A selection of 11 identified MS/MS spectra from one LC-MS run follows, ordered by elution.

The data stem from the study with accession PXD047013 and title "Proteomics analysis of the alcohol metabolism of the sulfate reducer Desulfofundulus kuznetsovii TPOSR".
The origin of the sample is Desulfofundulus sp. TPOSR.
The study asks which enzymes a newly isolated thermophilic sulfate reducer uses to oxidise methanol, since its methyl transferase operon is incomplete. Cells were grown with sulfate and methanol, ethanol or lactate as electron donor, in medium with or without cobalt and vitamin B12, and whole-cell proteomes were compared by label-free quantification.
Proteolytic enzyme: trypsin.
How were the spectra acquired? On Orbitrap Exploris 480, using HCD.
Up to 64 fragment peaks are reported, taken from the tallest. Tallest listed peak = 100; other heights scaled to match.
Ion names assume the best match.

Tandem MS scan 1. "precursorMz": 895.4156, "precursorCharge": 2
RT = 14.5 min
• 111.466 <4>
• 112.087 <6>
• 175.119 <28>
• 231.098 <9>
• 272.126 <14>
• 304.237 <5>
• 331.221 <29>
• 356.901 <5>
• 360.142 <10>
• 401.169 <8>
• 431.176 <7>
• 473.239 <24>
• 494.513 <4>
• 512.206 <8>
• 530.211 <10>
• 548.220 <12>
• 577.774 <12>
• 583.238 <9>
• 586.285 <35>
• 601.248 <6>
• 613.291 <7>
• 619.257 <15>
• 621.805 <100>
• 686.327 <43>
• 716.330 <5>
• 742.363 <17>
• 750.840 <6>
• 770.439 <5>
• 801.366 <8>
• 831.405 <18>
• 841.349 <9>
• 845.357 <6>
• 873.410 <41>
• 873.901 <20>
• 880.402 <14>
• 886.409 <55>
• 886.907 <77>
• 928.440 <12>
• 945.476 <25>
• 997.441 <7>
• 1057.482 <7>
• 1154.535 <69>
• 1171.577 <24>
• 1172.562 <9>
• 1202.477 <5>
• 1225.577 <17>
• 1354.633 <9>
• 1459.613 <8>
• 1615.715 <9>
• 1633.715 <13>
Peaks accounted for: 175.119 -> y1, 331.221 -> y2, 945.476 -> y7, 473.239 -> y7(2+), 1171.577 -> y9, 586.285 -> y9(2+), 621.805 -> y10(2+), 686.327 -> y11(2+), 750.840 -> y12(2+), 801.366 -> y13(2+), 548.220 -> b5, 619.257 -> b6, 845.357 -> b8, 1202.477 -> b11, 1459.613 -> b13, 1615.715 -> b14, 742.363 -> y6-NH3, 928.440 -> y7-NH3, 1057.482 -> y8-NH3, 1154.535 -> y9-NH3, 577.774 -> y9-NH3(2+), 1225.577 -> y10-NH3, 613.291 -> y10-NH3(2+), 1354.633 -> y11-NH3, 272.126 -> b3-H2O, 401.169 -> b4-H2O, 530.211 -> b5-H2O, 601.248 -> b6-H2O, 886.409 -> prec-H2O(2+), 886.907 -> prec-NH3(2+), 231.098 -> int. TE, 360.142 -> int. TEE, 431.176 -> int. TEEA, 112.087 -> Imm-R-NH3
Potential peptides: {"STTEEAPEWGNQERR": 0.99}

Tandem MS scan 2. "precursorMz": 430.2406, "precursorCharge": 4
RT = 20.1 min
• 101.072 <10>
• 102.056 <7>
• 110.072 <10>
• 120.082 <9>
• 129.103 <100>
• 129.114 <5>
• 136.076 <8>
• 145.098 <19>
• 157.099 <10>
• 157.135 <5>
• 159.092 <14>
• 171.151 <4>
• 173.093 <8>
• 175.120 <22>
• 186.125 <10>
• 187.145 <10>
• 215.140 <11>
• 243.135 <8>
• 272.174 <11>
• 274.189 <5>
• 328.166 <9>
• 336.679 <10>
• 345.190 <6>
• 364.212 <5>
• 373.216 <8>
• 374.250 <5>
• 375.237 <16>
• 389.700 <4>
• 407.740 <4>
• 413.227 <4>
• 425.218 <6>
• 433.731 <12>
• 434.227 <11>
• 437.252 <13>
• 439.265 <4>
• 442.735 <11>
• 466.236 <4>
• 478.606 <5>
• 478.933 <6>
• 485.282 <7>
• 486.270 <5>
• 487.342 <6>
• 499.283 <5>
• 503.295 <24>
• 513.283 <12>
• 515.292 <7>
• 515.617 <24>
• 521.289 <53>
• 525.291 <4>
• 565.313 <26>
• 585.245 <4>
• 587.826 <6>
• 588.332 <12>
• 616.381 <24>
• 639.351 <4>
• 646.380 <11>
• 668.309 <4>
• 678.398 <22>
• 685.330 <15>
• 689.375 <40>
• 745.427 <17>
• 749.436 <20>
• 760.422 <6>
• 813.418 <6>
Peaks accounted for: 175.120 -> y1, 274.189 -> y2, 437.252 -> y3, 565.313 -> y4, 678.398 -> y5, 749.436 -> y6, 439.265 -> y7(2+), 525.291 -> y9(2+), 639.351 -> y11(2+), 478.606 -> y12(3+), 521.289 -> y13(3+), 157.099 -> b2, 129.103 -> a2, 513.283 -> int. QRLD, 101.072 -> Imm-Q, 129.114 -> Imm-R, 136.076 -> Imm-Y
Potential peptides: {"GVQRLDGDKALQYVR": 0.99}

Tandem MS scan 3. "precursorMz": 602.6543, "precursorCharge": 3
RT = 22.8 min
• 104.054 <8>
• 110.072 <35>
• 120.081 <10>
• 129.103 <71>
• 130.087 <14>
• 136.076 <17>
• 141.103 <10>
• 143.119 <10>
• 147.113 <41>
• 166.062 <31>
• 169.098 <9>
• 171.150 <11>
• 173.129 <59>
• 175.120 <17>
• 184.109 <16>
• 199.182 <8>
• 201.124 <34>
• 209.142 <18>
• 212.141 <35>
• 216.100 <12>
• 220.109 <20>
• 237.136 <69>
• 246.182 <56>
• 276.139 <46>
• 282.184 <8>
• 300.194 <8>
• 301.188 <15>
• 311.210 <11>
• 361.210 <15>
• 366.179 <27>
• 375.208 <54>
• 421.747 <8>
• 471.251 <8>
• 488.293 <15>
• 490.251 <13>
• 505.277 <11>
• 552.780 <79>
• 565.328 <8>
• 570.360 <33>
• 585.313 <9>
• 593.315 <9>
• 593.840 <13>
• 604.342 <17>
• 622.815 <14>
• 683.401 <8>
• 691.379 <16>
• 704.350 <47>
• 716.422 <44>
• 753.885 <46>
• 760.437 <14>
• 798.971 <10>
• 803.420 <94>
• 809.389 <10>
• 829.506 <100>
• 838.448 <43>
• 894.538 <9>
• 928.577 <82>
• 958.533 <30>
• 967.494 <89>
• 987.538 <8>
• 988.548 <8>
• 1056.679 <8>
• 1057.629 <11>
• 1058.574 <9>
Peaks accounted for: 175.120 -> y1, 421.747 -> y7(2+), 622.815 -> y11(2+), 704.350 -> y12(2+), 753.885 -> y13(2+), 803.420 -> y14(2+), 201.124 -> b2, 300.194 -> b3, 282.184 -> b3-H2O, 173.129 -> a2, 136.076 -> Imm-Y
Potential peptides: {"TVVVYSEADRDSLPVR": 0.90}

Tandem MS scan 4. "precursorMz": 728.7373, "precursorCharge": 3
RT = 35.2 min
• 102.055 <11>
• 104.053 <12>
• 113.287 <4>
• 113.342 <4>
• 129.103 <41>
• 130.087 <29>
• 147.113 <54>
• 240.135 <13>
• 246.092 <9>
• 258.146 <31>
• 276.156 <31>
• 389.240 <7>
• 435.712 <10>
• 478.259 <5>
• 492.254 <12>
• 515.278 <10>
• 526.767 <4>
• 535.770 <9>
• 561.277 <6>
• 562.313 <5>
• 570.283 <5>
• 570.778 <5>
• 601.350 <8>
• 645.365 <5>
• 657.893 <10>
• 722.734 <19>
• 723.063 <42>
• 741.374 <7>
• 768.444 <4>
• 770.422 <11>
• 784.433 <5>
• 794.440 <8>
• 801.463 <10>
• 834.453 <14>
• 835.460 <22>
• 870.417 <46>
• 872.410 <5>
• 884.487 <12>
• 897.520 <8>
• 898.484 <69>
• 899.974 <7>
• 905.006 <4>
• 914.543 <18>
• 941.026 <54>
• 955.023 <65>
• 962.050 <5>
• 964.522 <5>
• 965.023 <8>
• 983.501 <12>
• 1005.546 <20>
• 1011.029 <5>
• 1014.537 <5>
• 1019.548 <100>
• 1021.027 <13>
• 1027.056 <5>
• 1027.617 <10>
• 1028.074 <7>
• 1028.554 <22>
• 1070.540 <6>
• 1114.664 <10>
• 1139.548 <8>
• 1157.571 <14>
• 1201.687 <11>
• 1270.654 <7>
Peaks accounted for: 147.113 -> y1, 276.156 -> y2, 389.240 -> y3, 645.365 -> y5, 801.463 -> y6, 914.543 -> y7, 1114.664 -> y9, 1201.687 -> y10, 601.350 -> y10(2+), 657.893 -> y11(2+), 835.460 -> y14(2+), 246.092 -> b2, 515.278 -> b4, 258.146 -> b4(2+), 741.374 -> b6, 870.417 -> b7, 435.712 -> b7(2+), 983.501 -> b8, 492.254 -> b8(2+), 1070.540 -> b9, 535.770 -> b9(2+), 1157.571 -> b10, 1270.654 -> b11, 770.422 -> b13(2+), 834.453 -> b14(2+), 898.484 -> b15(2+), 955.023 -> b16(2+), 1019.548 -> b17(2+), 129.103 -> y1-H2O, 130.087 -> y1-NH3, 784.433 -> y6-NH3, 897.520 -> y7-NH3, 905.006 -> y15-NH3(2+), 526.767 -> b9-H2O(2+), 1139.548 -> b10-H2O, 570.283 -> b10-H2O(2+), 570.778 -> b10-NH3(2+), 1011.029 -> b17-NH3(2+), 722.734 -> prec-H2O(3+), 723.063 -> prec-NH3(3+), 102.055 -> Imm-E, 104.053 -> Imm-M
Potential peptides: {"MNLRPEEISSIIRQQIEK": 0.99}

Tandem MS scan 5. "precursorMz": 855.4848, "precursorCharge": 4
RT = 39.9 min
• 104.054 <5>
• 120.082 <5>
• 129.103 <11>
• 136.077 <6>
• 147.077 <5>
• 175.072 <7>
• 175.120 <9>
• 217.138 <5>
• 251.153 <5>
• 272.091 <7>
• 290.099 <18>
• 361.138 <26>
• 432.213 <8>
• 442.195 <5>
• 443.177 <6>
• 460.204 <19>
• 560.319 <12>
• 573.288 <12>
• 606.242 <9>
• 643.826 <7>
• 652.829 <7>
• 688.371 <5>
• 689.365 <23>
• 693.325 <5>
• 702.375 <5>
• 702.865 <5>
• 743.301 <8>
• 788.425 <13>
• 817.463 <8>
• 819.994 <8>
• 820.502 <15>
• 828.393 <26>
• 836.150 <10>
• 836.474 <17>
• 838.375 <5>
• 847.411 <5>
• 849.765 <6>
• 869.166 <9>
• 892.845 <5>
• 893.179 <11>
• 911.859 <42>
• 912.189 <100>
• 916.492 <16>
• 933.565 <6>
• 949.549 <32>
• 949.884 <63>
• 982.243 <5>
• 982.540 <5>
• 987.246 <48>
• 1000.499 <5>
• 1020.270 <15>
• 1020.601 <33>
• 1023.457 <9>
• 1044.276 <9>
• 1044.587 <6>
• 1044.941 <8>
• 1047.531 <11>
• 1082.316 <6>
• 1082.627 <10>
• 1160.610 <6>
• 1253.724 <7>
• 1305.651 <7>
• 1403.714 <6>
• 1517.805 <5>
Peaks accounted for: 175.120 -> y1, 819.994 -> y15(2+), 933.565 -> y17(2+), 1253.724 -> y23(2+), 836.150 -> y23(3+), 869.166 -> y24(3+), 892.845 -> y25(3+), 911.859 -> y26(3+), 949.549 -> y27(3+), 987.246 -> y28(3+), 1020.270 -> y29(3+), 175.072 -> b2, 290.099 -> b3, 361.138 -> b4, 460.204 -> b5, 573.288 -> b6, 1044.587 -> b31(3+), 272.091 -> b3-H2O, 442.195 -> b5-H2O, 147.077 -> a2, 432.213 -> a5, 820.502 -> y15(2+) 13C, 893.179 -> y25(3+) 13C, 912.189 -> y26(3+) 13C, 949.884 -> y27(3+) 13C, 1020.601 -> y29(3+) 13C
Potential peptides: {"SSDAVLLGAVGGPKWDNLPVHLRPEAGALLPLR": 0.90}

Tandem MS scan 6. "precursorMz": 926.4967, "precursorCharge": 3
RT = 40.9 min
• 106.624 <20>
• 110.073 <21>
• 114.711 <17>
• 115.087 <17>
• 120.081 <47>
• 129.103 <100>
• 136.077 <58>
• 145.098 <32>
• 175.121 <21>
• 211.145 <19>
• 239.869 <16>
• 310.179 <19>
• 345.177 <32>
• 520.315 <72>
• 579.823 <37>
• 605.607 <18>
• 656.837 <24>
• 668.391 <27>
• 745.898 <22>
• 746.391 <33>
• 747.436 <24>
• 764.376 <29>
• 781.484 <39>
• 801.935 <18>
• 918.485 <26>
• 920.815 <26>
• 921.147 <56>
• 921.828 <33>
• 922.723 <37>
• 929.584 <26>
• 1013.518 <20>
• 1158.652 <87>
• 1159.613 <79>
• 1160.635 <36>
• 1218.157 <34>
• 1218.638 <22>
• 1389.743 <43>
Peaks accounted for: 310.179 -> y2, 520.315 -> y4, 747.436 -> y6, 1158.652 -> y10, 579.823 -> y10(2+), 345.177 -> b3, 668.391 -> b6, 781.484 -> b7, 1389.743 -> b12, 745.898 -> b13(2+), 129.103 -> y1-H2O, 1159.613 -> y20-H2O(2+), 920.815 -> prec-NH3(3+), 211.145 -> int. PI, 120.081 -> Imm-F, 136.077 -> Imm-Y, 921.147 -> prec-NH3(3+) 13C
Potential peptides: {"KSEPIIIFM(ox)ADKTEPGAWNLPLYK": 0.90}

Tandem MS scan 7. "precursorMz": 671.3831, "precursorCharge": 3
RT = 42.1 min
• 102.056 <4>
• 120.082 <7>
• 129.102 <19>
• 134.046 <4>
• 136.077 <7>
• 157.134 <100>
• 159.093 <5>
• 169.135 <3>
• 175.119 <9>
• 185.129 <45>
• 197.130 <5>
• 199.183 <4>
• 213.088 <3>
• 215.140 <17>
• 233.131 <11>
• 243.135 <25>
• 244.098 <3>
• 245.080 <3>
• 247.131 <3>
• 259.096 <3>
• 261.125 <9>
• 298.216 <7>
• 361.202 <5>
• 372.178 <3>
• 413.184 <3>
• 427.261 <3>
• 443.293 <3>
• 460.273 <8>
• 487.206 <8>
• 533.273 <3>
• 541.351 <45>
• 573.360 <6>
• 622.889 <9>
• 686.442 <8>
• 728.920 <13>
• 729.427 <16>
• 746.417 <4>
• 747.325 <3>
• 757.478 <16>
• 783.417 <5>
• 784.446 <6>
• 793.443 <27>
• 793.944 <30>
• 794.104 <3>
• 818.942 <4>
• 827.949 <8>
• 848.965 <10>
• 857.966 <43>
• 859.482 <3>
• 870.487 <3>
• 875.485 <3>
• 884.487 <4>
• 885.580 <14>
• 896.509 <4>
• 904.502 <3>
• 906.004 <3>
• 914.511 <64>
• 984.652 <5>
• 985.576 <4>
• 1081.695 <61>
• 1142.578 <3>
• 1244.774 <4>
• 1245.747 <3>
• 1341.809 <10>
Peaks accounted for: 175.119 -> y1, 361.202 -> y2, 460.273 -> y3, 573.360 -> y4, 686.442 -> y5, 757.478 -> y6, 885.580 -> y7, 443.293 -> y7(2+), 984.652 -> y8, 1081.695 -> y9, 541.351 -> y9(2+), 1244.774 -> y10, 622.889 -> y10(2+), 1341.809 -> y11, 728.920 -> y12(2+), 793.443 -> y13(2+), 857.966 -> y14(2+), 914.511 -> y15(2+), 185.129 -> b2, 298.216 -> b3, 427.261 -> b4, 784.446 -> y13-H2O(2+), 848.965 -> y14-H2O(2+), 906.004 -> y15-NH3(2+), 157.134 -> a2, 169.135 -> int. PV-CO, 197.130 -> int. PV, 213.088 -> int. DP, 215.140 -> int. LE-CO, 233.131 -> int. PY-CO, 243.135 -> int. LE, 245.080 -> int. ED, 259.096 -> int. EE, 261.125 -> int. PY, 372.178 -> int. LEE, 487.206 -> int. LEED, 102.056 -> Imm-E, 136.077 -> Imm-Y, 159.093 -> Imm-W, 729.427 -> y12(2+) 13C, 793.944 -> y13(2+) 13C
Potential peptides: {"AILEEDPYPVKALLVWR": 0.99}

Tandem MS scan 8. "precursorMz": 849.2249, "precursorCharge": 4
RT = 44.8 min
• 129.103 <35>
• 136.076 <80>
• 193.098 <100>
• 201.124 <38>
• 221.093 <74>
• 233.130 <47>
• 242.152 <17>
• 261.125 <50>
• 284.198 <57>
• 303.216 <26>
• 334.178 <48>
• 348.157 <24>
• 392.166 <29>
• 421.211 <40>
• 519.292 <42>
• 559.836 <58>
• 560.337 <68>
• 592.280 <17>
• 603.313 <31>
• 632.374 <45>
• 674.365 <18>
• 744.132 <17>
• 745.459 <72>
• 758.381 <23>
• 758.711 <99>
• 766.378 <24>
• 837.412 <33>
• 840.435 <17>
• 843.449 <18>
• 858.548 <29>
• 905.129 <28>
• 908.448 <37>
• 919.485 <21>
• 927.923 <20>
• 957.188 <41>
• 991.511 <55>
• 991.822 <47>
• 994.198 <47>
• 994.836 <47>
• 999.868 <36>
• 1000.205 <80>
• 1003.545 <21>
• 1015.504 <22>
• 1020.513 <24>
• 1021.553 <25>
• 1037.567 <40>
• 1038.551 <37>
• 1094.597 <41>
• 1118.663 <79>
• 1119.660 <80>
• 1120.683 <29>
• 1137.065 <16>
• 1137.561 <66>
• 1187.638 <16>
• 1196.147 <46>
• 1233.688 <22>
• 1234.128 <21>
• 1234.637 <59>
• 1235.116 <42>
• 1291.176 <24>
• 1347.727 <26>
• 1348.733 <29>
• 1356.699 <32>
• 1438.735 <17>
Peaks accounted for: 766.378 -> y7, 837.412 -> y8, 908.448 -> y9, 1196.147 -> y23(2+), 843.449 -> y24(3+), 919.485 -> y26(3+), 957.188 -> y27(3+), 999.868 -> y28(3+), 1037.567 -> y29(3+), 284.198 -> b3, 129.103 -> y1-H2O, 840.435 -> y16-NH3(2+), 1187.638 -> y23-NH3(2+), 136.076 -> Imm-Y, 1000.205 -> y28(3+) 13C
Potential peptides: {"LGIIQIVEHPALDAARKGFLETLAANGYVEGK": 0.90}

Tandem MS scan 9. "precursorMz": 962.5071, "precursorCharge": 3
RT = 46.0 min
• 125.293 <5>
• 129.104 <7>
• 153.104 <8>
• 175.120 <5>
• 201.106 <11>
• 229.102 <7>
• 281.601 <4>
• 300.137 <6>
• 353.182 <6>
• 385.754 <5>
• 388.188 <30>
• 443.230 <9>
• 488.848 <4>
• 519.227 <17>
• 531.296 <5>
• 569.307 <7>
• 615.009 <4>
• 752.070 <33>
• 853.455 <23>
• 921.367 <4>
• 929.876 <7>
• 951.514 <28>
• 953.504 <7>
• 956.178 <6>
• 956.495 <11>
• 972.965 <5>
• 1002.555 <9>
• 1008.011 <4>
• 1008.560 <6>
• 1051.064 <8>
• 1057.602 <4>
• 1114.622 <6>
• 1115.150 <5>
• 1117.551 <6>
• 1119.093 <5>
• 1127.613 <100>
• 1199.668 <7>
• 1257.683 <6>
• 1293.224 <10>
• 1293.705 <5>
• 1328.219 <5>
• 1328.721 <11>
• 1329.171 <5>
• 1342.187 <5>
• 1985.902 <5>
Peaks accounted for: 175.120 -> y1, 953.504 -> y8, 853.455 -> y16(2+), 951.514 -> y18(2+), 1127.613 -> y22(2+), 388.188 -> b3, 519.227 -> b4, 1119.093 -> y22-NH3(2+), 956.495 -> prec-H2O(3+), 201.106 -> int. PM-CO, 229.102 -> int. PM, 353.182 -> int. PGPT
Potential peptides: {"(pyro)-QYLMIPGPTPVPPSVVAAMSRPMIGHR": 0.90}

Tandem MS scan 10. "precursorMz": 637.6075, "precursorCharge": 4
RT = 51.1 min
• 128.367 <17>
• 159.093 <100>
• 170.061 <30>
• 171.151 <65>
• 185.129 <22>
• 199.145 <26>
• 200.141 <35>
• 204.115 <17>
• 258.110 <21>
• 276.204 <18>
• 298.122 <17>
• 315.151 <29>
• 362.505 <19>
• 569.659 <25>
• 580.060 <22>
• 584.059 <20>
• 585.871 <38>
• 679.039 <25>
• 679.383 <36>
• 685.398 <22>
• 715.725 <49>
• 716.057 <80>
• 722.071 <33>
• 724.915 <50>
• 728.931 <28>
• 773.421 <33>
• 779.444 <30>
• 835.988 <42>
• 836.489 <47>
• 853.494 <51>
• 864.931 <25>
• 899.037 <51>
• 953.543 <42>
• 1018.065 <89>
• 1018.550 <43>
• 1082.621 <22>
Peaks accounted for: 585.871 -> y10(2+), 724.915 -> y12(2+), 853.494 -> y15(2+), 953.543 -> y17(2+), 1018.065 -> y18(2+), 679.039 -> y18(3+), 199.145 -> b2, 171.151 -> a2, 159.093 -> Imm-W
Potential peptides: {"VVWQESLGTVYDKVERLIGLSR": 0.90}

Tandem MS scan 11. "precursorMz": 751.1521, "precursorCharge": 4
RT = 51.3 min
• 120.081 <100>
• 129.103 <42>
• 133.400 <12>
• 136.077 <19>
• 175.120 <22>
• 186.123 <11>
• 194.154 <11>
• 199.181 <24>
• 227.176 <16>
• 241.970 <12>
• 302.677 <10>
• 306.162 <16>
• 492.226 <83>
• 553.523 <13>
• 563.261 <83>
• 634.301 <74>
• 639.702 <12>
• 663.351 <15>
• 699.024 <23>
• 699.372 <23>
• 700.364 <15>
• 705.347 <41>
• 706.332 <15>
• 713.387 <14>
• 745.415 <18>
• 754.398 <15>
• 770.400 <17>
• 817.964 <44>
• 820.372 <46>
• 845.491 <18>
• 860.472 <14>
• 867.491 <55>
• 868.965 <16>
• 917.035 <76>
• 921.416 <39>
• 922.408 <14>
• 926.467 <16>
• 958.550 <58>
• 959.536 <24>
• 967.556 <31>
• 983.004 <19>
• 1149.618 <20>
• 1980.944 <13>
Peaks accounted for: 175.120 -> y1, 306.162 -> y2, 492.226 -> y4, 563.261 -> y5, 634.301 -> y6, 705.347 -> y7, 820.372 -> y8, 921.416 -> y9, 227.176 -> b2, 713.387 -> b6, 817.964 -> b14(2+), 867.491 -> b15(2+), 917.035 -> b16(2+), 967.556 -> b17(2+), 958.550 -> b17-H2O(2+), 199.181 -> a2, 120.081 -> Imm-F
Potential peptides: {"LLDEKNPVDLDRLLVVTFTDAAAGEMR": 0.99}